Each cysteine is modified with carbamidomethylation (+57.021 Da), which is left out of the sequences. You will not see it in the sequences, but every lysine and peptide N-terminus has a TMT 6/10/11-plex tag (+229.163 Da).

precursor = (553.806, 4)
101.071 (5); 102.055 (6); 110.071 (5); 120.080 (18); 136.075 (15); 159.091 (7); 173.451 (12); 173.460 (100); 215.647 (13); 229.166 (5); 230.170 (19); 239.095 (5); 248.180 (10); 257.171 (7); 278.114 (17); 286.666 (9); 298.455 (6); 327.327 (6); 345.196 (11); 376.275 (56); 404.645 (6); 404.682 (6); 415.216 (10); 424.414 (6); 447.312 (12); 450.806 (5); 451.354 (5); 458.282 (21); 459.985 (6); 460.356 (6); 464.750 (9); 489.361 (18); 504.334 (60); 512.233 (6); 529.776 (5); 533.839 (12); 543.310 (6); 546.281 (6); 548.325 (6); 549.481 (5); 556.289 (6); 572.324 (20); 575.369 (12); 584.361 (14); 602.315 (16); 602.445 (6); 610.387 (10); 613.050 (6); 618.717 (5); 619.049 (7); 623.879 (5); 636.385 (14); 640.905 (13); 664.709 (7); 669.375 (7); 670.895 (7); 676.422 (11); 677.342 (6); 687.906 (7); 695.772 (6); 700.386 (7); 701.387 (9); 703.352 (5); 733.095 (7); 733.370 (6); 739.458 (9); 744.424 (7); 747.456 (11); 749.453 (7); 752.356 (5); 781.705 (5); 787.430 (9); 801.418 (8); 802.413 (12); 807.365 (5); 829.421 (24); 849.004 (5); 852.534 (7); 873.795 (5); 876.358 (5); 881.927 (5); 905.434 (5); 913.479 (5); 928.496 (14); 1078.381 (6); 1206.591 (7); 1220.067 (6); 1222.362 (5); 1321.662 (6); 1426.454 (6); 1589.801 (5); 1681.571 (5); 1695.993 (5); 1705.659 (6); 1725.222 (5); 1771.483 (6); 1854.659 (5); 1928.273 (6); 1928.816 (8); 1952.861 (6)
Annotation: 376.275 y1 +K, 447.312 y2 +A, 504.334 y3 +G, 575.369 y4 +A, 676.422 y5 +T, 747.456 y6 +A, 345.196 b1 +D, 458.282 b2 +I, 572.324 b3 +N, 700.386 b4 +Q, 829.421 b5 +E, 928.496 b6 +V, 215.647 y2-NH3 2+, 101.071 immonium Q, 102.055 immonium E, 120.080 immonium F, 136.075 immonium Y, 230.170 cleaved tag
Sequence: DINQEVYNFLATAGAK
Chance of being right: 99%
Explained intensity: 33%
Bonds covered: 12 of 15
Taxon: Homo sapiens

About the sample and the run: Source organism: Homo sapiens. Recorded for this sample: material: sperm from semen; clinical group: normal. Proteins were digested with trypsin. Acquisition: HCD on Orbitrap Fusion.